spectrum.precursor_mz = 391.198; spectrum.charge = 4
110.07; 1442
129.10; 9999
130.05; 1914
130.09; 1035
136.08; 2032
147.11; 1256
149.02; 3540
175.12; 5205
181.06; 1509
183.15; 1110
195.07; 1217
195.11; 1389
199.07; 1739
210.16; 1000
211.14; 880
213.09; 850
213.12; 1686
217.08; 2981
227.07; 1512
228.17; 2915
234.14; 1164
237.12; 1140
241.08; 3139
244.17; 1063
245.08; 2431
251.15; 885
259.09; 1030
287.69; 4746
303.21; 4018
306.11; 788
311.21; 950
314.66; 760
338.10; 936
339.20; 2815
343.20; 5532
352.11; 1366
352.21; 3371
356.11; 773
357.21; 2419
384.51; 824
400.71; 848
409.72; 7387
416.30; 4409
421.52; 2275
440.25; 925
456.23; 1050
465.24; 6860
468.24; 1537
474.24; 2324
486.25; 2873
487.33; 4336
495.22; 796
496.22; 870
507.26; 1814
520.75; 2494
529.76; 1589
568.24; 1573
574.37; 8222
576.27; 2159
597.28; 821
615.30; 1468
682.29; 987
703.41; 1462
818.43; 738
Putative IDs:
#1 KVEEEEDESALKR [99%]
PTMs: none; Calculated mass: 1560.7631 Da; Explained intensity: 63%; From protein: DNA replication licensing factor MCM6 (MCM6, Q14566); Residues: 733-745; Measured neutral mass: 1560.763 Da; Stretches of unproven order: K1-V2
Peak annotations: 175.12: y1, 199.07: ES-H2O internal, 210.16: b2-H2O, 211.14: b2-NH3, 217.08: ES internal, 227.07: ED-H2O internal, 228.17: b2, 241.08: EE-H2O internal, 244.17: y4^2+, 245.08: ED internal, 259.09: EE internal, 287.69: y5^2+, 303.21: y2, 339.20: b3-H2O, 343.20: y6-H2O^2+, 352.21: y6^2+, 357.21: b3, 400.71: y7-H2O^2+, 409.72: y7^2+, 416.30: y3, 465.24: y8-H2O^2+, 468.24: b4-H2O, 474.24: y8^2+, 486.25: b4, 487.33: y4, 529.76: y9-H2O^2+, 574.37: y5, 597.28: b5-H2O, 615.30: b5, 703.41: y6, 818.43: y7

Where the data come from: The specimen is from Homo sapiens. Digestion was done with trypsin. Fragmentation method: HCD.